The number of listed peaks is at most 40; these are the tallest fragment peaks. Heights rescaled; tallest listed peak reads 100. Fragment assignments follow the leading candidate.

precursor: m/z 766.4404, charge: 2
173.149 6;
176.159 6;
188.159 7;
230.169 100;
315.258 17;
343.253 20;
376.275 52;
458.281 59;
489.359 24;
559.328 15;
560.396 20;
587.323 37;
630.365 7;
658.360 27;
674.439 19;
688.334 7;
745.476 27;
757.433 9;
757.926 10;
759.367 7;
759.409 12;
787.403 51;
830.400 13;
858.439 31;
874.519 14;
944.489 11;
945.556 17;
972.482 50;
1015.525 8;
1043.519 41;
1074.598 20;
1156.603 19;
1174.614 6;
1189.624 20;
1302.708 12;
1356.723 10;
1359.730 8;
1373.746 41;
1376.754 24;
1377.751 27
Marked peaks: 230.169: cleaved tag; 315.258: a1; 343.253: b1; 376.275: y1; 458.281: b2; 489.359: y2; 559.328: a3; 560.396: y3; 587.323: b3; 630.365: a4; 658.360: b4; 674.439: y4; 745.476: y5; 757.433: p-H2O++; 757.926: p-NH3++; 759.409: a5; 787.403: b5; 858.439: b6; 874.519: y6; 944.489: a7; 945.556: y7; 972.482: b7; 1015.525: a8; 1043.519: b8; 1074.598: y8; 1156.603: b9; 1189.624: y9
Suggested sequence: (tmt)-LDEAEANALK(tmt) (confident)
Mods: a TMT 6/10/11-plex tag on the N-terminus and a TMT 6/10/11-plex tag on K10
Elemental formula: C61[13C]8H116N14[15N]2O22
Explained intensity: 81%
Cleavages seen: 9 of 9
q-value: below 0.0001
Neutral mass: 1530.866 Da

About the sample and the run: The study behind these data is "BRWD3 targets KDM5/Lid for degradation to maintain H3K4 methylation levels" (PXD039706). The analysed material came from Drosophila melanogaster. Sample details: material: embryos; time: 18-24 h after egg laying; extract: anti-HA immunoprecipitation; mixed conditions: BRWD3-HA IP and Oregon-R control IP, 3 replicates each. Proteins were cut into peptides with trypsin. The peptide ions were fragmented by HCD; the mass spectrometer was Orbitrap Fusion.